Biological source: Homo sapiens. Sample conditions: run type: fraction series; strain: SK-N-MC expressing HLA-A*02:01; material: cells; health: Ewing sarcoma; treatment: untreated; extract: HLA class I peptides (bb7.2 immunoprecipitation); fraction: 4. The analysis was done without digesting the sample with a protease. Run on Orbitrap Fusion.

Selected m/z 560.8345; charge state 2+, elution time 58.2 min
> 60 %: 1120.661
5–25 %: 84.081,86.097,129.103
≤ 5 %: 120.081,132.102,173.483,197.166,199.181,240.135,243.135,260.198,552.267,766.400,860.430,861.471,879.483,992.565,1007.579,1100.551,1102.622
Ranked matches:
  KLLFETEKI	very likely
Modified residues: none; Mass error: +0.4 ppm; Backbone bonds with an ion: 5 of 8; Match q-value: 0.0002; Protein's organism: Homo sapiens; Order taken from the database: F4-E7
Marked peaks: {"84.081": "imm K-NH3", "86.097": "imm L/I", "120.081": "imm F", "132.102": "y1", "260.198": "y2", "766.400": "y6", "861.471": "b7", "879.483": "y7", "992.565": "y8", "1120.661": "p"}